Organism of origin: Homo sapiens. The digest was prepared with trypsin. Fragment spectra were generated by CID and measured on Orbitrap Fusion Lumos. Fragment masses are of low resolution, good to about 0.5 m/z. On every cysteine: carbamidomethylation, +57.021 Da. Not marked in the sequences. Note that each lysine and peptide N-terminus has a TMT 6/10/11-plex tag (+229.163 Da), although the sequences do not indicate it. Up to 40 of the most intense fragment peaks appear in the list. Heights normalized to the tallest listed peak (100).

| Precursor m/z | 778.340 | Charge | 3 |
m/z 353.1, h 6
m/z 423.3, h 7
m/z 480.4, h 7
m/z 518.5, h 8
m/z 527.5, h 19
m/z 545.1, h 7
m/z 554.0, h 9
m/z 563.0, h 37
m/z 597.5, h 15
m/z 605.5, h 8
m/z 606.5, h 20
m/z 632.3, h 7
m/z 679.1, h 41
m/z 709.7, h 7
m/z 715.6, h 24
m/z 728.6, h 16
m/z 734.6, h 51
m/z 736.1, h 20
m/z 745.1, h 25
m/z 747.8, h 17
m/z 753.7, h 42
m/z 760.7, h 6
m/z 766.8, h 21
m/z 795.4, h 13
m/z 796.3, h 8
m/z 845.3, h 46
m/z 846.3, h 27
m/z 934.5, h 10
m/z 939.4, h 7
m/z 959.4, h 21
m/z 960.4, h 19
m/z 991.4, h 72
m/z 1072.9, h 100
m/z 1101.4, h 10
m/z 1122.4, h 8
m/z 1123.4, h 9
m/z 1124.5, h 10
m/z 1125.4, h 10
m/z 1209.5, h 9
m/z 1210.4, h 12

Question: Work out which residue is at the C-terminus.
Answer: G, that is, glycine.

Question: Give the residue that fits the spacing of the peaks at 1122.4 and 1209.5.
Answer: Peak-to-peak difference 87.1; matches serine (S), residue mass 87.0.

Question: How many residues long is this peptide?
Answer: 24 residues in total.

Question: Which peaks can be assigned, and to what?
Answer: {"353.1": "y4", "845.3": "y10", "423.3": "y10++", "959.4": "y11 +N", "480.4": "y11++", "1122.4": "y12 +Y", "1209.5": "y13 +S", "605.5": "y13++", "632.3": "b5", "795.4": "b6 +Y", "939.4": "b8 +GS", "1124.5": "b11 +GGA", "563.0": "b11++", "606.5": "b12++ +S", "745.1": "b14++ +YN", "991.4": "b20++", "1072.9": "b21++ +Y", "1101.4": "b22++ +G", "597.5": "b12-H2O++", "679.1": "b13-H2O++", "736.1": "b14-H2O++", "796.3": "b6 isotope", "846.3": "y10 isotope"}

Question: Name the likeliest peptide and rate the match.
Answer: SGGNSYGSGGASYNPGSHGGYGGG
Chance of being right: 99%

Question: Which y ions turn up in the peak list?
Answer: y4, y10, y11, y12 and y13.